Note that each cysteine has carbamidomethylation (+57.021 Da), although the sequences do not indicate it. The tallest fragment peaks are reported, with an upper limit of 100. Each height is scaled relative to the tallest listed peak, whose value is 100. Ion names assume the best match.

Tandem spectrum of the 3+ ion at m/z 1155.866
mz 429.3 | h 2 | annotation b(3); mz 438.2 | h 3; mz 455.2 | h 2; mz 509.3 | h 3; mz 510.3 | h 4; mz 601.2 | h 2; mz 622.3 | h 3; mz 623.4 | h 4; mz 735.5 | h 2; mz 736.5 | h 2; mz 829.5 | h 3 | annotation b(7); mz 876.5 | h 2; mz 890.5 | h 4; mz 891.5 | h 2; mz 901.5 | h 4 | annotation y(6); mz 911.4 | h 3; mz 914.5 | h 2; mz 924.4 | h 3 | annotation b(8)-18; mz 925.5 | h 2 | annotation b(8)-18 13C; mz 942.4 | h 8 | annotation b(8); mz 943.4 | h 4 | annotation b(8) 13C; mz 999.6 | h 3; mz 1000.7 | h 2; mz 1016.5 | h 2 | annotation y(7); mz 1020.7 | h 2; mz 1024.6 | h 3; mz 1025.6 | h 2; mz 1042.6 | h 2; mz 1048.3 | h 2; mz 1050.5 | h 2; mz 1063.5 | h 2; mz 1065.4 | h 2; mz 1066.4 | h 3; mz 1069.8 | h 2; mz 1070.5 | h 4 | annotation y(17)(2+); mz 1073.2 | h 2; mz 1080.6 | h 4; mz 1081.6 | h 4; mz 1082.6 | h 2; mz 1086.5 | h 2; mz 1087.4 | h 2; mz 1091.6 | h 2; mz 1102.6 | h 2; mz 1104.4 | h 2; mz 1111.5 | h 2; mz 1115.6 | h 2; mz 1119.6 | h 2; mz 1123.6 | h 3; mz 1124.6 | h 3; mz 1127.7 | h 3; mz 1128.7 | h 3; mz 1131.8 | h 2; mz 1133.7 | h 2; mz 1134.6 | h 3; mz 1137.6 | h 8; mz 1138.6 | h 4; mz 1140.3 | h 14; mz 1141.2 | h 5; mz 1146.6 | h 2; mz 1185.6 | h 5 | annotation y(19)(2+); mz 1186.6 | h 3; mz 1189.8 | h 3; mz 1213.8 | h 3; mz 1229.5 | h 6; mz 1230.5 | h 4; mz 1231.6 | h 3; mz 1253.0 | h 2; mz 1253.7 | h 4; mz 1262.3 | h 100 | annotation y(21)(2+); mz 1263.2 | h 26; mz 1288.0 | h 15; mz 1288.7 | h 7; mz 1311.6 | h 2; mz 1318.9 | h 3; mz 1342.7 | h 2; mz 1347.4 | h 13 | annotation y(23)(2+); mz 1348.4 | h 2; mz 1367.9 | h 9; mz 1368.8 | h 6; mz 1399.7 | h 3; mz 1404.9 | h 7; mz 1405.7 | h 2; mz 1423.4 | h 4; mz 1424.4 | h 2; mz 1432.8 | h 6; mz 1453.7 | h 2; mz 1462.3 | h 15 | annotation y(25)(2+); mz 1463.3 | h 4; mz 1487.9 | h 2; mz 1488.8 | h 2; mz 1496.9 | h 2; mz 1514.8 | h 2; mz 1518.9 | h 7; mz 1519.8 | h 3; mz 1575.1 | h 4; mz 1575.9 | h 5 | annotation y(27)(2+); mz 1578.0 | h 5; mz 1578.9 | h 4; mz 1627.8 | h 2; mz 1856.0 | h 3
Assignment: WELLDDGIPGTEGEFFAKDLSQ[Deamidated]DTWYEFR (doubtful, 35%); alternatively WELLDDGIPGTEGEFFAKDLSQDTWYEFR with an M+1 precursor (doubtful, 20%); alternatively other (tentative, 45%)

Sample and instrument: Acquisition details: instrument Orbitrap Fusion ETD, fragmentation CID. Fragment tolerance: 0.5 m/z. No biological sample was used; the peptides were synthesised.